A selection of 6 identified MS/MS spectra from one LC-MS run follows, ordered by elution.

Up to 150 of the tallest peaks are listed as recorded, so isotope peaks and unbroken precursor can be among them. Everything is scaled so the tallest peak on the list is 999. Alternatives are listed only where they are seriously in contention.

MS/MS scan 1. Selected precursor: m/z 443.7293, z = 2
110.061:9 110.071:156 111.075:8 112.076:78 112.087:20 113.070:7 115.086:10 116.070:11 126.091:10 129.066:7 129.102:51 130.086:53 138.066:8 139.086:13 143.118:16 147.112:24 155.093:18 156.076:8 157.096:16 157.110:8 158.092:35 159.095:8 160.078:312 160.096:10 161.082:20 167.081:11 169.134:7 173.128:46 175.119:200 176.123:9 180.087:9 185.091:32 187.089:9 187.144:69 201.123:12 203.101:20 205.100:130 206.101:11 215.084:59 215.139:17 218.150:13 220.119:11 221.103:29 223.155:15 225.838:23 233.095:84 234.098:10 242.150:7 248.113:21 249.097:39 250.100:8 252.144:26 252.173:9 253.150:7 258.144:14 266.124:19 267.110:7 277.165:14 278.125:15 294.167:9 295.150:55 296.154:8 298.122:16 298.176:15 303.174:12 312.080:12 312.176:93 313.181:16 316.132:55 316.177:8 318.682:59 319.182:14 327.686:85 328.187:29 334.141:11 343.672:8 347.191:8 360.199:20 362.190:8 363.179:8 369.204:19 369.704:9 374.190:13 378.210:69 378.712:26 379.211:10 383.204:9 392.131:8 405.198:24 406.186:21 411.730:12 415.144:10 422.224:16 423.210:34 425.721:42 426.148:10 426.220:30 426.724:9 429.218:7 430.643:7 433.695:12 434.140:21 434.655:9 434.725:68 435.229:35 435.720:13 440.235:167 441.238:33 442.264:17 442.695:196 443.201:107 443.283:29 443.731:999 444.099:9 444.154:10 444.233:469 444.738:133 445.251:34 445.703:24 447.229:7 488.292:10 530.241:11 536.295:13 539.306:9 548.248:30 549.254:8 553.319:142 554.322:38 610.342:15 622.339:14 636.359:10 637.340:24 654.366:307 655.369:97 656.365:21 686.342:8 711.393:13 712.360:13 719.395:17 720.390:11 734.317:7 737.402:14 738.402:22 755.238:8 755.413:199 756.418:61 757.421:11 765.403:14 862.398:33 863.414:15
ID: MTTLQHR (0.99)
Protein: Actin-related protein 8 (ACTR8, Q9H981) | Organism: Homo sapiens | Measured neutral mass: 885.444 Da | Order taken from the database: none
Peaks accounted for: 175.119 -> y1+, 312.176 -> y2+, 440.235 -> y3+, 553.319 -> y4+, 277.165 -> y4++, 654.366 -> y5+, 327.686 -> y5++, 755.413 -> y6+, 378.210 -> y6++, 233.095 -> b2+, 334.141 -> b3+, 447.229 -> b4+, 158.092 -> y1-NH3+, 294.167 -> y2-H2O+, 295.150 -> y2-NH3+, 422.224 -> y3-H2O+, 423.210 -> y3-NH3+, 536.295 -> y4-NH3+, 636.359 -> y5-H2O+, 637.340 -> y5-NH3+, 318.682 -> y5-H2O++, 737.402 -> y6-H2O+, 369.204 -> y6-H2O++, 215.084 -> b2-H2O+, 316.132 -> b3-H2O+, 429.218 -> b4-H2O+, 205.100 -> a2+, 434.725 -> prec-H2O++, 443.731 -> prec++, 185.091 -> internal-TT-H2O, 187.144 -> internal-TL-CO, 203.101 -> internal-TT, 215.139 -> internal-TL, 242.150 -> internal-LQ, 266.124 -> internal-QH, 110.071 -> immonium H, 112.087 -> immonium R-NH3, 111.075 -> immonium H iso1, 159.095 -> y1-NH3+ iso1, 176.123 -> y1+ iso1, 206.101 -> a2+ iso1, 234.098 -> b2+ iso1, 296.154 -> y2-NH3+ iso1, 313.181 -> y2+ iso1, 319.182 -> y5-H2O++ iso1, 328.187 -> y5++ iso1, 369.704 -> y6-H2O++ iso1, 378.712 -> y6++ iso1, 379.211 -> y6++ iso2, 435.229 -> prec-H2O++ iso1, 441.238 -> y3+ iso1, 444.233 -> prec++ iso1, 444.738 -> prec++ iso2, 554.322 -> y4+ iso1, 655.369 -> y5+ iso1, 756.418 -> y6+ iso1, 757.421 -> y6+ iso2

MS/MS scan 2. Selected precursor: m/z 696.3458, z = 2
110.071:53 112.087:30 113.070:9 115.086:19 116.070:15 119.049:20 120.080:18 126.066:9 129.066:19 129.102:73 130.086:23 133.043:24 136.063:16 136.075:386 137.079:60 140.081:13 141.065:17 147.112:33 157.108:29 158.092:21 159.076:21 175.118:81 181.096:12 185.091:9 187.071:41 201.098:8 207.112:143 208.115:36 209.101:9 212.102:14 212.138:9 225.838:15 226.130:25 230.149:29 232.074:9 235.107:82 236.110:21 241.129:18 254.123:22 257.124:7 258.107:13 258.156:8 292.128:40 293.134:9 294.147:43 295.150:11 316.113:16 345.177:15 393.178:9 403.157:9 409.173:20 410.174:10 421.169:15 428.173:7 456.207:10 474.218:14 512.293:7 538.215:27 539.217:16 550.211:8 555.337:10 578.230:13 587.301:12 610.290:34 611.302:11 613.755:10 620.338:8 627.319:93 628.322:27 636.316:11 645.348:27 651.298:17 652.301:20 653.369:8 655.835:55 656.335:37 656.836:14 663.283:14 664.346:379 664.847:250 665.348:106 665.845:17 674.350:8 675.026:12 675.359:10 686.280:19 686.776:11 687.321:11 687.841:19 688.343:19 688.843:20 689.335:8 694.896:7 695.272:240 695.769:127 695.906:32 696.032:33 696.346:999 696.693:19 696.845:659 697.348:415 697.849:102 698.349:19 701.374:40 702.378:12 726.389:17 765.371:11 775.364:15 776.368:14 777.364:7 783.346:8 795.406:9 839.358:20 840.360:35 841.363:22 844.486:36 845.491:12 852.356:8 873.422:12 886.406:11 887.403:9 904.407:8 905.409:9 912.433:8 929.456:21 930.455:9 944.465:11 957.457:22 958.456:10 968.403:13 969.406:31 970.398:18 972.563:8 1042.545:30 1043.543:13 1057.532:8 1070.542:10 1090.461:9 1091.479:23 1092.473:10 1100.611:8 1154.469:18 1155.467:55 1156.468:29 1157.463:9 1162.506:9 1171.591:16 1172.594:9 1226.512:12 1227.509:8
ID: RNLAGDVC(cam)AIM(ox)R (0.90)
Protein: SWI/SNF complex subunit SMARCC2 (SMARCC2, Q8TAQ2) | Organism: Homo sapiens | Measured neutral mass: 1390.677 Da | Order taken from the database: R1-G5
Peaks accounted for: 175.118 -> y1+, 765.371 -> y6+, 512.293 -> b5+, 627.319 -> b6+, 726.389 -> b7+, 886.406 -> b8+, 957.457 -> b9+, 1070.542 -> b10+, 157.108 -> y1-H2O+, 158.092 -> y1-NH3+, 258.156 -> y2-CH4SO+, 701.374 -> y6-CH4SO+, 873.422 -> y8-CH4SO+, 944.465 -> y9-CH4SO+, 1171.591 -> y11-CH4SO+, 254.123 -> b2-NH3+, 610.290 -> b6-NH3+, 929.456 -> a9+, 1042.545 -> a10+, 664.346 -> prec-CH4SO++, 687.841 -> prec-NH3++, 696.346 -> prec++, 112.087 -> immonium R-NH3, 133.043 -> immonium C(cam), 628.322 -> b6+ iso1, 664.847 -> prec-CH4SO++ iso1, 665.348 -> prec-CH4SO++ iso2, 665.845 -> prec-CH4SO++ iso3, 688.343 -> prec-NH3++ iso1, 688.843 -> prec-NH3++ iso2, 696.845 -> prec++ iso1, 697.348 -> prec++ iso2, 697.849 -> prec++ iso3, 702.378 -> y6-CH4SO+ iso1, 887.403 -> b8+ iso1, 930.455 -> a9+ iso1, 958.456 -> b9+ iso1, 1043.543 -> a10+ iso1, 1172.594 -> y11-CH4SO+ iso1
Apparently also in the isolation window: YAGEEGMIEDM(ox)K (2+, m/z 694.79): 147.112 -> y1+, 235.107 -> b2+, 292.128 -> b3+, 294.147 -> y2+, 409.173 -> y3+, 421.169 -> b4+, 538.215 -> y4+, 550.211 -> b5+, 651.298 -> y5+, 839.358 -> y7+, 968.403 -> y8+, 1154.469 -> y10+

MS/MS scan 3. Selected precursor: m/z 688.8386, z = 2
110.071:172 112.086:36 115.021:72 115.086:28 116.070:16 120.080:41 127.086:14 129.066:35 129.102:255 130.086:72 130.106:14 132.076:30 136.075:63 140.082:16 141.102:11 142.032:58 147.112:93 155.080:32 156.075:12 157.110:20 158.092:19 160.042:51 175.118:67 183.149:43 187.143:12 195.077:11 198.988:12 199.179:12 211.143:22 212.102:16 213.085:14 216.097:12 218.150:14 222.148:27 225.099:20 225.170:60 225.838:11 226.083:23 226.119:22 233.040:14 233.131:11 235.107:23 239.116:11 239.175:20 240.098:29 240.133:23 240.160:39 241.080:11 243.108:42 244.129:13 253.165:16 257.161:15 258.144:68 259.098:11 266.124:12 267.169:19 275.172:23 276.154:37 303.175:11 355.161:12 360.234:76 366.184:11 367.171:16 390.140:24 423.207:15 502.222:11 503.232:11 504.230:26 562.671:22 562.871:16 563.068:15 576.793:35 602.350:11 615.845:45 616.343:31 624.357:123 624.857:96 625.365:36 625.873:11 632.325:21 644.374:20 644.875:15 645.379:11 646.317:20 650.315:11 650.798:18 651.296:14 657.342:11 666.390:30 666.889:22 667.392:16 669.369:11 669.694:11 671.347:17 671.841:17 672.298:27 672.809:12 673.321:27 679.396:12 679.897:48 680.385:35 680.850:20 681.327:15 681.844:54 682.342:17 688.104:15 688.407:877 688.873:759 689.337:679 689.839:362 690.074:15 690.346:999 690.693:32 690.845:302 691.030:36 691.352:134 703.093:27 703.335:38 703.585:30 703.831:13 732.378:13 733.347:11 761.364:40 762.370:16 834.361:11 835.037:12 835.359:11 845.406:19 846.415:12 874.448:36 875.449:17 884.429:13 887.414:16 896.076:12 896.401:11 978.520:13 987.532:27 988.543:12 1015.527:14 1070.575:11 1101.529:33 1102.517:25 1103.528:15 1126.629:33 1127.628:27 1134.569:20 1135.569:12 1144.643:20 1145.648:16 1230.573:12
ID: NQM(ox)LIEEEVQK (0.99)
Protein: Ubiquitin carboxyl-terminal hydrolase isozyme L5 (UCHL5, Q9Y5K5) | Organism: Homo sapiens | Measured neutral mass: 1375.663 Da | Order taken from the database: N1-Q2, E7-V9
Peaks accounted for: 147.112 -> y1+, 275.172 -> y2+, 632.325 -> y5+, 761.364 -> y6+, 874.448 -> y7+, 987.532 -> y8+, 1134.569 -> y9+, 243.108 -> b2+, 390.140 -> b3+, 503.232 -> b4+, 1230.573 -> b10+, 129.102 -> y1-H2O+, 130.086 -> y1-NH3+, 257.161 -> y2-H2O+, 258.144 -> y2-NH3+, 1070.575 -> y9-CH4SO+, 225.099 -> b2-H2O+, 226.083 -> b2-NH3+, 130.106 -> y1-H2O+ iso1, 762.370 -> y6+ iso1, 875.449 -> y7+ iso1, 988.543 -> y8+ iso1, 1135.569 -> y9+ iso1

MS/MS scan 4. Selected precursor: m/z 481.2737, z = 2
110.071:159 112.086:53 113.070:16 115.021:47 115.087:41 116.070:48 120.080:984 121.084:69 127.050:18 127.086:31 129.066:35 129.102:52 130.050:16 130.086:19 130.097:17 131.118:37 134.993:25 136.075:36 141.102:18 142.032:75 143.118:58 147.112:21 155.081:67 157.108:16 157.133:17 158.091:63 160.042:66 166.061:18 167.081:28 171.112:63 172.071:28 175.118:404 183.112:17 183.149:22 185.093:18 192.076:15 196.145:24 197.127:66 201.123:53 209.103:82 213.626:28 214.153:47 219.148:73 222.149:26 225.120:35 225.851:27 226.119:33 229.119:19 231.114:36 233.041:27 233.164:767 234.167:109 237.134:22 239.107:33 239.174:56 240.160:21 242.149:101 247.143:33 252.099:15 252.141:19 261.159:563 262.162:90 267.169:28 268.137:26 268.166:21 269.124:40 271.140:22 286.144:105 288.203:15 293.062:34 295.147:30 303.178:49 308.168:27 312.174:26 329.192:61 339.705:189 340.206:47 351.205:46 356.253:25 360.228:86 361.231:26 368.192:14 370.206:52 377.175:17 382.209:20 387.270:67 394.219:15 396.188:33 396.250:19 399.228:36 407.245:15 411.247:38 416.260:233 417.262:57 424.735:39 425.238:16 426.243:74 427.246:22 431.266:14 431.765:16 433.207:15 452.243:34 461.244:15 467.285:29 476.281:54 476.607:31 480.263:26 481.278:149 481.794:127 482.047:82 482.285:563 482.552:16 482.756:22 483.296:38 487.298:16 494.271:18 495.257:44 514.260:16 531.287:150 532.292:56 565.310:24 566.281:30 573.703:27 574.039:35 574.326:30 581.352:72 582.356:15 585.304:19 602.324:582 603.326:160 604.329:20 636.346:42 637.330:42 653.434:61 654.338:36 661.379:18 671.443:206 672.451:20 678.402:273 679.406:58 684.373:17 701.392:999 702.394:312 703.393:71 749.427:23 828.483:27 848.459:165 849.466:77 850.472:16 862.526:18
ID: LFVADLQR (0.99)
Protein: Histone acetyltransferase KAT2A (KAT2A, Q92830) | Organism: Homo sapiens | Measured neutral mass: 960.533 Da | Order taken from the database: none
Peaks accounted for: 175.118 -> y1+, 303.178 -> y2+, 416.260 -> y3+, 531.287 -> y4+, 602.324 -> y5+, 701.392 -> y6+, 848.459 -> y7+, 424.735 -> y7++, 261.159 -> b2+, 360.228 -> b3+, 431.266 -> b4+, 157.108 -> y1-H2O+, 158.091 -> y1-NH3+, 514.260 -> y4-NH3+, 233.164 -> a2+, 481.278 -> prec++, 143.118 -> internal-VA-CO, 171.112 -> internal-VA, 201.123 -> internal-DL-CO, 214.153 -> internal-LQ-CO, 219.148 -> internal-FV-CO, 229.119 -> internal-DL, 242.149 -> internal-LQ, 247.143 -> internal-FV, 433.207 -> internal-FVAD, 112.086 -> immonium R-NH3, 120.080 -> immonium F, 121.084 -> immonium F iso1, 234.167 -> a2+ iso1, 262.162 -> b2+ iso1, 361.231 -> b3+ iso1, 417.262 -> y3+ iso1, 425.238 -> y7++ iso1, 532.292 -> y4+ iso1, 603.326 -> y5+ iso1, 604.329 -> y5+ iso2, 702.394 -> y6+ iso1, 703.393 -> y6+ iso2, 849.466 -> y7+ iso1, 850.472 -> y7+ iso2

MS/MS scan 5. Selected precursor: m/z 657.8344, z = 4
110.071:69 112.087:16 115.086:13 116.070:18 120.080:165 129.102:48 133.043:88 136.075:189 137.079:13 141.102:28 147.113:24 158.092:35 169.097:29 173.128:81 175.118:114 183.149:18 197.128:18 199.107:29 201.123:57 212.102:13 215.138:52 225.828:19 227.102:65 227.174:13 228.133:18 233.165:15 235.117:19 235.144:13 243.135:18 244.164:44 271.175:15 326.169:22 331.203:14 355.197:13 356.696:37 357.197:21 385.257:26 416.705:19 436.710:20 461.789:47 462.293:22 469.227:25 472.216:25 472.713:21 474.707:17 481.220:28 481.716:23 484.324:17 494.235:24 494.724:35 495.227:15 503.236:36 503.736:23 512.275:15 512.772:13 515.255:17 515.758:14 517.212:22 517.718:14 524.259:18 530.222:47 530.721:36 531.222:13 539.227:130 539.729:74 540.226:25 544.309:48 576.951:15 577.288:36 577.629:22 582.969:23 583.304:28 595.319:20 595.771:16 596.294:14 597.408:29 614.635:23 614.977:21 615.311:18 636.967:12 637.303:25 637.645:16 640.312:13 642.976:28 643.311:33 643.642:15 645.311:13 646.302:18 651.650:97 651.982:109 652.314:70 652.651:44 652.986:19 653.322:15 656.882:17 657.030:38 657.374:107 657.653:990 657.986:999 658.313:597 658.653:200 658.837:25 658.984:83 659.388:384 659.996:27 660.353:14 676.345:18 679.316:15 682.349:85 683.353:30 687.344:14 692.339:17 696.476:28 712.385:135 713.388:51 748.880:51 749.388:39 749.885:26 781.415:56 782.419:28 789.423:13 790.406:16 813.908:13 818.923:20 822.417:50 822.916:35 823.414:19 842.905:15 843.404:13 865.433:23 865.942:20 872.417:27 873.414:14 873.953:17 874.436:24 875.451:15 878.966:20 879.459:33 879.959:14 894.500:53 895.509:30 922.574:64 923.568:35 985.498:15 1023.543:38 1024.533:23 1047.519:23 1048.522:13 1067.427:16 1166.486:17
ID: SLVQNNC(cam)LSRPNIFLC(cam)PEIEPK (0.90)
Protein: SWI/SNF complex subunit SMARCC2 (SMARCC2, Q8TAQ2) | Organism: Homo sapiens | Measured neutral mass: 2627.308 Da | Order taken from the database: S1-L2, V3-N12, P17-E20
Peaks accounted for: 147.113 -> y1+, 244.164 -> y2+, 712.385 -> y6+, 356.696 -> y6++, 872.417 -> y7+, 436.710 -> y7++, 985.498 -> y8+, 201.123 -> b2+, 692.339 -> b12++, 748.880 -> b13++, 822.417 -> b14++, 878.966 -> b15++, 129.102 -> y1-H2O+, 355.197 -> y3-H2O+, 813.908 -> b14-NH3++, 173.128 -> a2+, 469.227 -> internal-PEIE, 112.087 -> immonium R-NH3, 120.080 -> immonium F, 133.043 -> immonium C(cam), 357.197 -> y6++ iso1, 713.388 -> y6+ iso1, 749.388 -> b13++ iso1, 749.885 -> b13++ iso2, 822.916 -> b14++ iso1, 823.414 -> b14++ iso2, 873.414 -> y7+ iso1

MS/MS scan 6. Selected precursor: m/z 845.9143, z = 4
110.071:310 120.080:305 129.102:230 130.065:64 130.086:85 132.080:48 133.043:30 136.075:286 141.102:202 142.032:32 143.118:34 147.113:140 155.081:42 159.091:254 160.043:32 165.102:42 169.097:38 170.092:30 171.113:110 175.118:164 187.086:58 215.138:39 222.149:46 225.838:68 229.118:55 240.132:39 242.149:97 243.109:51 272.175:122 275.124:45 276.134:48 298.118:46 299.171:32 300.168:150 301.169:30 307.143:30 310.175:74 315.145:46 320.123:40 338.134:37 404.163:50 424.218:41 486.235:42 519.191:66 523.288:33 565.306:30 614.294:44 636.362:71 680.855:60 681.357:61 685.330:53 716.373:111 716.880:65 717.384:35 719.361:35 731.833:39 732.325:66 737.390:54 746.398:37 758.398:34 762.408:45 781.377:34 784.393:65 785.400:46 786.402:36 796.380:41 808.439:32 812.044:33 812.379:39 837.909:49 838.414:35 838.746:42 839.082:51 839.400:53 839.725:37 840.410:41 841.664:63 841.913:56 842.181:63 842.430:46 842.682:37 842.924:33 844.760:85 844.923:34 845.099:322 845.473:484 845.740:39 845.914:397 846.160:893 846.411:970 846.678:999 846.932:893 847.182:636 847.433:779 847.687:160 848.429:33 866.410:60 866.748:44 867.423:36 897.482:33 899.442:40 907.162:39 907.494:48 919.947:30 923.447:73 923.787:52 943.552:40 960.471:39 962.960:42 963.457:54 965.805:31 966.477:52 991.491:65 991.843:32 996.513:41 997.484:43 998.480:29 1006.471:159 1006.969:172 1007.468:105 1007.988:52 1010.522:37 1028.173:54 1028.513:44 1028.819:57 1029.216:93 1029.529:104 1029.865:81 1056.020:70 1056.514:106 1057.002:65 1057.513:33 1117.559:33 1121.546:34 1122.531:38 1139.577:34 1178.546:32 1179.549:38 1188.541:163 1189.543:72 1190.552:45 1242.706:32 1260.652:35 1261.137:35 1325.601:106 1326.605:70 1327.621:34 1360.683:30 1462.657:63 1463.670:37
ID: LGEWQAVLQNMVSSYLVHHGYC(cam)ATATAFAR (0.90)
Protein: Ran-binding protein 10 (RANBP10, Q6VN20) | Organism: Homo sapiens | Measured neutral mass: 3379.628 Da | Order taken from the database: L1-G2, E3-W4, S14-Y15, G20-C22, T24-A25, T26-A29
Peaks accounted for: 175.118 -> y1+, 565.306 -> y5+, 737.390 -> y7+, 808.439 -> y8+, 1188.541 -> y11+, 1325.601 -> y12+, 1462.657 -> y13+, 731.833 -> y13++, 781.377 -> y14++, 837.909 -> y15++, 962.960 -> y17++, 1006.471 -> y18++, 1056.020 -> y19++, 1121.546 -> y20++, 1178.546 -> y21++, 866.410 -> y23+++, 899.442 -> y24+++, 965.805 -> y26+++, 171.113 -> b2+, 486.235 -> b4+, 614.294 -> b5+, 685.330 -> b6+, 784.393 -> b7+, 897.482 -> b8+, 1139.577 -> b10+, 997.484 -> y18-H2O++, 143.118 -> a2+, 841.664 -> prec-NH3++++, 845.914 -> prec++++, 242.149 -> internal-LQ, 243.109 -> internal-QN, 275.124 -> internal-HH, 299.171 -> internal-QAV, 315.145 -> internal-WQ, 320.123 -> internal-SSY-H2O, 338.134 -> internal-SSY, 110.071 -> immonium H, 120.080 -> immonium F, 133.043 -> immonium C(cam), 136.075 -> immonium Y, 159.091 -> immonium W, 785.400 -> b7+ iso1, 786.402 -> b7+ iso2, 838.414 -> y15++ iso1, 841.913 -> prec-NH3++++ iso1, 846.160 -> prec++++ iso1, 846.411 -> prec++++ iso2, 866.748 -> y23+++ iso1, 963.457 -> y17++ iso1, 1006.969 -> y18++ iso1, 1007.468 -> y18++ iso2, 1056.514 -> y19++ iso1, 1189.543 -> y11+ iso1, 1190.552 -> y11+ iso2, 1326.605 -> y12+ iso1, 1463.670 -> y13+ iso1

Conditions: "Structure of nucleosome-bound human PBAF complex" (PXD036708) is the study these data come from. The sample was obtained from Homo sapiens. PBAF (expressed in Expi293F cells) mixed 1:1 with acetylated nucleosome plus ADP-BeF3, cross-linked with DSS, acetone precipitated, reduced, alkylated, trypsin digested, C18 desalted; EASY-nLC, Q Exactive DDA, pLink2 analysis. Conditions of this sample: strain: Expi293F; material: purified recombinant PBAF complex bound to acetylated nucleosome; treatment: DSS cross-linking with ADP-BeF3. Peptides were generated by digestion with trypsin. The measurements used Q Exactive as the mass spectrometer and HCD for fragmentation.